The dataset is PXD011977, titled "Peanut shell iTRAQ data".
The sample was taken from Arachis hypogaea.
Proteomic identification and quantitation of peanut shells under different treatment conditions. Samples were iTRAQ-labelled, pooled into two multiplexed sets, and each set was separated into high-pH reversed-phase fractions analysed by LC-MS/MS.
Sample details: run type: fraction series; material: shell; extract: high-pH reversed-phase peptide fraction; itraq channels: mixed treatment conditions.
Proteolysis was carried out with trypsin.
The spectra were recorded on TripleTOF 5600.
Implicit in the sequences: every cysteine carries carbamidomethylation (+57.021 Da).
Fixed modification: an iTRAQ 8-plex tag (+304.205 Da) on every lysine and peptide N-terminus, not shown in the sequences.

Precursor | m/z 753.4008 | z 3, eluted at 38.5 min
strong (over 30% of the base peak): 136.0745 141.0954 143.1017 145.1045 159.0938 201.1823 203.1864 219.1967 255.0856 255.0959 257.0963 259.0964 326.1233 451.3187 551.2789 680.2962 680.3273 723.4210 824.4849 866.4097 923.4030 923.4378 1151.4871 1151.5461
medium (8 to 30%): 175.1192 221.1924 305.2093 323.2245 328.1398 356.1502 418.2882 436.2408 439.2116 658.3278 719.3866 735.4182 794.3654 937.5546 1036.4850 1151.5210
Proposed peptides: {"MDEWGIDVALTGSQK": "firm"}
Mods: only the fixed ones
Intensity explained: 26%
Cleavages seen: 9 of 14
Protein match: Aminotransferase class V domain-containing protein (Ahy_A07g031456, A0A445C415)
Taxon: Arachis hypogaea
Neutral mass: 2257.181 Da
Peak annotations: immonium W = 159.0938, y1+ = 451.3187, b2+ = 551.2789, b3+ = 680.3273, y4+ = 723.4210, y5+ = 824.4849, b4+ = 866.4097, b5+ = 923.4378, y6+ = 937.5546, b7+ = 1151.5461